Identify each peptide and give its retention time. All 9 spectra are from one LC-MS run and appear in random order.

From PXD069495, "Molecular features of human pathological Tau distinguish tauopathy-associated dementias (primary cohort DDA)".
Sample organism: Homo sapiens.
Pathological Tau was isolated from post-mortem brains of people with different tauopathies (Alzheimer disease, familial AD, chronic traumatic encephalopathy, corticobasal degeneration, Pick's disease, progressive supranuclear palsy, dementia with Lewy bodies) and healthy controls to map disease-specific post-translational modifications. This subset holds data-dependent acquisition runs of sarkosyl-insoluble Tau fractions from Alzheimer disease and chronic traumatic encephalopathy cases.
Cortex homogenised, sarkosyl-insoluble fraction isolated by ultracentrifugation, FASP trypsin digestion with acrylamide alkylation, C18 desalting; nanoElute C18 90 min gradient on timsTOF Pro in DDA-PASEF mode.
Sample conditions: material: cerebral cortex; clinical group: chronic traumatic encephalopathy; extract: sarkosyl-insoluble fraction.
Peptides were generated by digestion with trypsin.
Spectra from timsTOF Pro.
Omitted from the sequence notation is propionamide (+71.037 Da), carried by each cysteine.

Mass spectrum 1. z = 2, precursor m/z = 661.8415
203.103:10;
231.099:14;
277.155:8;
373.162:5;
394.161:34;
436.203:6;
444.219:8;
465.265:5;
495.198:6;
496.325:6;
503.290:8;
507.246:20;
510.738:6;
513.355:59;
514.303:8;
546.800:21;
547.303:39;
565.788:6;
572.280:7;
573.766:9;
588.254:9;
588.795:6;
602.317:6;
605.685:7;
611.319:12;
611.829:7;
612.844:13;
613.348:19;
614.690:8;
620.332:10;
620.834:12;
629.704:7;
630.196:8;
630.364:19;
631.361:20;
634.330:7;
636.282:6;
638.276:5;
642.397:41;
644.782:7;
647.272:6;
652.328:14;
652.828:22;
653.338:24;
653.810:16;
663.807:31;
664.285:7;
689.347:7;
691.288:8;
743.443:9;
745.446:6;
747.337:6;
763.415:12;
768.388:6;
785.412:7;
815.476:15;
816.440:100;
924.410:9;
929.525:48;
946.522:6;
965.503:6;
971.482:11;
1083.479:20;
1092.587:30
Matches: {"TEYLCEPLRK": "99%"}
Peaks accounted for: y4 = 513.355 | y5 = 642.397 | y6 = 816.440 | y7 = 929.525 | y7++ = 465.265 | y8 = 1092.587 | y8++ = 546.800 | y9++ = 611.319 | b2 = 231.099 | b3 = 394.161 | b4 = 507.246 | b9++ = 588.795 | y4-NH3 = 496.325 | y9-H2O++ = 602.317 | a2 = 203.103 | parent-H2O++ = 652.828 | parent-NH3++ = 653.338 | int(YL) = 277.155
Retention time: 32.5 min

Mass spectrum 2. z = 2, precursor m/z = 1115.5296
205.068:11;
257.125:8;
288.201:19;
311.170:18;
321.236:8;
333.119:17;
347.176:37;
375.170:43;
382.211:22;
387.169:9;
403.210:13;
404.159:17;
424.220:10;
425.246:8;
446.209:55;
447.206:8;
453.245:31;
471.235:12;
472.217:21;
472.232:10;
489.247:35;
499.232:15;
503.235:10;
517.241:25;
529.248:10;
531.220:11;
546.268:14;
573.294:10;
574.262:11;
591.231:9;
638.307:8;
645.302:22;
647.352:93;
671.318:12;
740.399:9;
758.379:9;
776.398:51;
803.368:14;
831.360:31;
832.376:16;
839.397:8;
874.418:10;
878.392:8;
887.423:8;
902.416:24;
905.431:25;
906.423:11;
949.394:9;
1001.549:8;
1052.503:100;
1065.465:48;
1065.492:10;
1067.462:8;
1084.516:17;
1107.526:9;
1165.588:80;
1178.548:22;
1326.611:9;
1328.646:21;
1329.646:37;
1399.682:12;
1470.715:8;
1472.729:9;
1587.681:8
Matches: {"M(ox)GGLAAGADAAYIFEEPFDIR": "99%"}
Peaks accounted for: y2 = 288.201 | y5 = 647.352 | y6 = 776.398 | y7 = 905.431 | y8 = 1052.503 | y9 = 1165.588 | y10 = 1328.646 | y11 = 1399.682 | y12 = 1470.715 | b2 = 205.068 | b4 = 375.170 | b5 = 446.209 | b6 = 517.241 | b7 = 574.262 | b8 = 645.302 | b10 = 831.360 | b11 = 902.416 | b12 = 1065.465 | b13 = 1178.548 | y6-H2O = 758.379 | y7-H2O = 887.423 | b4-CH4SO = 311.170 | b5-CH4SO = 382.211 | b6-CH4SO = 453.245 | b6-H2O = 499.232 | a4 = 347.176 | a6 = 489.247 | a7 = 546.268 | a10 = 803.368 | int(YIF) = 424.220
Retention time: 96.7 min

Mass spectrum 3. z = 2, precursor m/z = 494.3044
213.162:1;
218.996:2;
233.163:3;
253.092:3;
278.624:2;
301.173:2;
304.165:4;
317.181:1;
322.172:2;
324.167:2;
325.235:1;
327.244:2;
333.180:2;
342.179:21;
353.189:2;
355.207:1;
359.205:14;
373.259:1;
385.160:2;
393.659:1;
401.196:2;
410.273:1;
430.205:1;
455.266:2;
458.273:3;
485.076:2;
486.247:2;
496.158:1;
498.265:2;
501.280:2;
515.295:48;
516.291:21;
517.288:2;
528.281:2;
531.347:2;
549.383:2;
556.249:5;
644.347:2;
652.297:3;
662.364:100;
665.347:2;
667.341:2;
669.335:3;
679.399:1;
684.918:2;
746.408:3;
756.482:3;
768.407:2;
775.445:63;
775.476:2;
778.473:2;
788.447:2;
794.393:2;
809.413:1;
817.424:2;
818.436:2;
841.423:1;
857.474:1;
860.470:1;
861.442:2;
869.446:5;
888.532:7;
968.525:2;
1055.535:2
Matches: {"VLIFGVPSR": "99%"}
Peaks accounted for: y3 = 359.205 | y4 = 458.273 | y5 = 515.295 | y6 = 662.364 | y7 = 775.445 | y8 = 888.532 | b2 = 213.162 | y3-NH3 = 342.179 | y5-NH3 = 498.265 | y6-H2O = 644.347 | int(FGV) = 304.165
Retention time: 62.2 min

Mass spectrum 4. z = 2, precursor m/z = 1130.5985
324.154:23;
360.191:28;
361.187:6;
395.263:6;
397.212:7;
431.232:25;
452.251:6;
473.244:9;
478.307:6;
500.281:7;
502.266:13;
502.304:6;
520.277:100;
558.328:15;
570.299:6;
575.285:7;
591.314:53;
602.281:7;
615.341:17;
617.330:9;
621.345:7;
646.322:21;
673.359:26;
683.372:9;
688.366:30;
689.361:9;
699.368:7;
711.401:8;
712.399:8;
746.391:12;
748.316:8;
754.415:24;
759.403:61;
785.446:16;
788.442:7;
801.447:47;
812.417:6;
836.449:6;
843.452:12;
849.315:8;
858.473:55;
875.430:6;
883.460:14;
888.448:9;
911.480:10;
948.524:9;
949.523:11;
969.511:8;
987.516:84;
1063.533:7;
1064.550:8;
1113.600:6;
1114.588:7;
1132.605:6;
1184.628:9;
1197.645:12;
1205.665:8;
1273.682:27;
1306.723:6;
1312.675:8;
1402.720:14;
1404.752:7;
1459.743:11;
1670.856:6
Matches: {"IVAFADAAVEPIDFPIAPVYAA": "99%"}
Peaks accounted for: y3 = 324.154 | y5 = 520.277 | y6 = 591.314 | y8 = 801.447 | y9 = 948.524 | y10 = 1063.533 | y12 = 1273.682 | y13 = 1402.720 | b5 = 502.304 | b6 = 617.330 | b7 = 688.366 | b8 = 759.403 | b9 = 858.473 | b10 = 987.516 | b12 = 1197.645 | b13 = 1312.675 | b14 = 1459.743 | b10-H2O = 969.511 | int(PVY) = 360.191 | int(APVY) = 431.232 | int(PIDFPI) = 683.372
Retention time: 102.1 min

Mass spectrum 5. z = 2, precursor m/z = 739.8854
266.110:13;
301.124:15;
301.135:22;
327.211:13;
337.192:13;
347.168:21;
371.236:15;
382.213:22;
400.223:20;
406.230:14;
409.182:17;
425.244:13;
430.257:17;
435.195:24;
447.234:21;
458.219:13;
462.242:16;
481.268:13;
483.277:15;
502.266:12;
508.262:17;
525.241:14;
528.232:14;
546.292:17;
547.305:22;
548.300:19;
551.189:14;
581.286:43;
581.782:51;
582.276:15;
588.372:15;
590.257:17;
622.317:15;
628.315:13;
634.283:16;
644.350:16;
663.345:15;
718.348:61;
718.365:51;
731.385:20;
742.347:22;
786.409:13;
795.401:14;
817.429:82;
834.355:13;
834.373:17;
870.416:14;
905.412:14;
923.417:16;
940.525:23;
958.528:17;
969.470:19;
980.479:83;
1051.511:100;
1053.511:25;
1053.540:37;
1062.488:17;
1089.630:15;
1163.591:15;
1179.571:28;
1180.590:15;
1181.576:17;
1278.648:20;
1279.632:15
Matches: {"TVVQAYVGDVHYK": "99%"}
Peaks accounted for: y3 = 447.234 | y4 = 546.292 | y6 = 718.348 | y7 = 817.429 | y8 = 980.479 | y9 = 1051.511 | y10 = 1179.571 | y11 = 1278.648 | y10-H2O++ = 581.286 | y10-NH3++ = 581.782 | b5-H2O = 481.268 | b6-H2O = 644.350 | int(GDVH) = 409.182
Retention time: 42.8 min

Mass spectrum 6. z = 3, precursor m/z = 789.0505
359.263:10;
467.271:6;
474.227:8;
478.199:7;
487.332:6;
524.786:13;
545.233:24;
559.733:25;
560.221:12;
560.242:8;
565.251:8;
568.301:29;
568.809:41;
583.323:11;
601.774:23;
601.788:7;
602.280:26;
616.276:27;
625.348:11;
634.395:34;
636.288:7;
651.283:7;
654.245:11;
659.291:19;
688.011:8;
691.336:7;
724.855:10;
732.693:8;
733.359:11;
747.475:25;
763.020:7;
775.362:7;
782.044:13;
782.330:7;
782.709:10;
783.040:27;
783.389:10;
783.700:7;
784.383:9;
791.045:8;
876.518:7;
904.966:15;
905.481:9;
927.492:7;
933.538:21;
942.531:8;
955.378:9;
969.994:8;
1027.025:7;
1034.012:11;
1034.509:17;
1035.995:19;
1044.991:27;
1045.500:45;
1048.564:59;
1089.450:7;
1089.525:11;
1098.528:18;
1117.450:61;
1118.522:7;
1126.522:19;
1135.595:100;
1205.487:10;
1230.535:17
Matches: {"IYDM(ox)DKDGYISN(deam)GELFQVLK": "99%"}
Peaks accounted for: y3 = 359.263 | y5 = 634.395 | y6 = 747.475 | y7 = 876.518 | y8 = 933.538 | y8++ = 467.271 | y9 = 1048.564 | y9++ = 524.786 | y10 = 1135.595 | y10++ = 568.301 | y18++ = 1044.991 | y19++ = 1126.522 | b5 = 654.245 | b6 = 782.330 | b9 = 1117.450 | b10 = 1230.535 | b11++ = 659.291 | y14-H2O++ = 783.389 | y18-H2O++ = 1035.995 | a9 = 1089.450 | parent-H2O+++ = 783.040 | y18++ iso1 = 1045.500
Retention time: 79.4 min

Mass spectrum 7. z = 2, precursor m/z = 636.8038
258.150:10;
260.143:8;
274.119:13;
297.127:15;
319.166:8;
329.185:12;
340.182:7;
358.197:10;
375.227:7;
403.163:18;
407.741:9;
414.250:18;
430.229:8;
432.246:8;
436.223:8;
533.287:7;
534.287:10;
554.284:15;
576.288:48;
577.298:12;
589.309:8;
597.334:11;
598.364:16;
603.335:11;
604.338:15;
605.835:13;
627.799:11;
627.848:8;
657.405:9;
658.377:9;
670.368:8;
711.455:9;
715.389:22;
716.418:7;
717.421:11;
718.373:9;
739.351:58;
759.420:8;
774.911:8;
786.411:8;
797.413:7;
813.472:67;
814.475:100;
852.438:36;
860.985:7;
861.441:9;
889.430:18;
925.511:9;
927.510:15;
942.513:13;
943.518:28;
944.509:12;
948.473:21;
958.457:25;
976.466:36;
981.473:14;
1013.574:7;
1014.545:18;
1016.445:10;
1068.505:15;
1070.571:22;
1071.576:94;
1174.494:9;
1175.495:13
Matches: {"GFSELYSWQR": "99%"}
Peaks accounted for: y4 = 576.288 | y5 = 739.351 | y6 = 852.438 | y7 = 981.473 | y8 = 1068.505 | b3-H2O = 274.119 | b4-H2O = 403.163 | parent-H2O++ = 627.799
Retention time: 61.0 min

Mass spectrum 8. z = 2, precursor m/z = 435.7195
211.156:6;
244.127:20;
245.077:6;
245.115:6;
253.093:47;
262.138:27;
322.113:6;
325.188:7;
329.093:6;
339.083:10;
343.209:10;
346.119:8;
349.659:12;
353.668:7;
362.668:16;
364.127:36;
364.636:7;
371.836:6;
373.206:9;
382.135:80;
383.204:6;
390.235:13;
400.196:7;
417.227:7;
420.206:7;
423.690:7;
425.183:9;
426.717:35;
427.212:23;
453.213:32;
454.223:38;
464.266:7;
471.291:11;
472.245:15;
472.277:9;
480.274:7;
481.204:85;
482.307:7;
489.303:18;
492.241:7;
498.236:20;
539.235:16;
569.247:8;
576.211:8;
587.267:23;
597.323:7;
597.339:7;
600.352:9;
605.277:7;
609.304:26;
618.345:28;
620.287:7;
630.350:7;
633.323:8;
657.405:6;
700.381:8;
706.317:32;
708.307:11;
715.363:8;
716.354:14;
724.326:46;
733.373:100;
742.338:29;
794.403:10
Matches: {"HDEVKDK": "99%"}
Peaks accounted for: y2 = 262.138 | y3 = 390.235 | y4 = 489.303 | y5 = 618.345 | y6 = 733.373 | b2 = 253.093 | b3 = 382.135 | b4 = 481.204 | b5 = 609.304 | b6 = 724.326 | b6++ = 362.668 | y2-H2O = 244.127 | y2-NH3 = 245.115 | y3-NH3 = 373.206 | y4-H2O = 471.291 | y4-NH3 = 472.277 | y6-H2O = 715.363 | b3-H2O = 364.127 | b6-H2O = 706.317 | parent-H2O++ = 426.717 | int(DE) = 245.077
Retention time: 31.8 min

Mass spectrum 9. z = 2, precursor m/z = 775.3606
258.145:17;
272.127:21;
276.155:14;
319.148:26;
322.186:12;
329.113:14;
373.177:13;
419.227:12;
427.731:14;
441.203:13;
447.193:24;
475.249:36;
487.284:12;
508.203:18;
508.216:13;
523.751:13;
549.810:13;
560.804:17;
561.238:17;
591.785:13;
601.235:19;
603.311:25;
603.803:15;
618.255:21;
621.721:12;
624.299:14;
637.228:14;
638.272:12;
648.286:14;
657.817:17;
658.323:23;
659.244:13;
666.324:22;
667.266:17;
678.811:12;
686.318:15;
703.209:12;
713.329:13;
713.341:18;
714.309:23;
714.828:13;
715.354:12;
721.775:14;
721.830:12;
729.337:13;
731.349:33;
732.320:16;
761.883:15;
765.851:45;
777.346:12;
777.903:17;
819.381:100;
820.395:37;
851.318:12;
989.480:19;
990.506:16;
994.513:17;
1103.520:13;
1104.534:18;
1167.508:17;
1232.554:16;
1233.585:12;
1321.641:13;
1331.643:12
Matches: {"SMVENGLSEQEAQK": "99%"}
Peaks accounted for: y4 = 475.249 | y5 = 603.311 | y7 = 819.381 | y9 = 989.480 | y10 = 1103.520 | y11 = 1232.554 | y12 = 1331.643 | y12++ = 666.324 | b4 = 447.193 | b5 = 561.238 | b6 = 618.255 | b7 = 731.349 | y2-NH3 = 258.145 | y12-NH3++ = 657.817 | b6-NH3 = 601.235 | b7-H2O = 713.329 | b7-NH3 = 714.309 | y12-NH3++ iso1 = 658.323
Retention time: 29.5 min